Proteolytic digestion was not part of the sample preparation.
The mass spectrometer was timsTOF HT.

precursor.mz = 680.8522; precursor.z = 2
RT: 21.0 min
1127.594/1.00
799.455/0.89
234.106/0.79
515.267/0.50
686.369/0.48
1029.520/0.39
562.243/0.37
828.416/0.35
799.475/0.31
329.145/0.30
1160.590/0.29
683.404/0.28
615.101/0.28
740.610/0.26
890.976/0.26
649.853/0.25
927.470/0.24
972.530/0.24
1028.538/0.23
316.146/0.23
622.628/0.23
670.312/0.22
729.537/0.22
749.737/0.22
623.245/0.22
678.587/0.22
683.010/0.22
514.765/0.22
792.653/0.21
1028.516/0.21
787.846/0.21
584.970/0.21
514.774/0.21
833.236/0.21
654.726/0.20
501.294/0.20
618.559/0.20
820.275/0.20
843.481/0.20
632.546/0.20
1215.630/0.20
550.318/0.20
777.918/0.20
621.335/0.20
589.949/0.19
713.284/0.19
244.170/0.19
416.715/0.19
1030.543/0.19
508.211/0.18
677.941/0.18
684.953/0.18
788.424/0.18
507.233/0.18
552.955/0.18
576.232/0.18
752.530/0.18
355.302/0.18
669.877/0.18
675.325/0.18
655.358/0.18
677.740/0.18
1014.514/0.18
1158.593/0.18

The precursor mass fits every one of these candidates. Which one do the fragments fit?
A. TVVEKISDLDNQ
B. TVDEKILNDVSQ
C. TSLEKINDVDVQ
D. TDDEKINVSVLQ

Answer: B

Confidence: high
Identified fragments:
234.11	y2
316.15	b3
329.15	internal-NDV
514.77	b9++
562.24	y5
621.34	y11-H2O++
675.33	y6
686.37	b6
788.42	y7
799.46	b7
1028.52	b9
1127.59	b10
1160.59	y10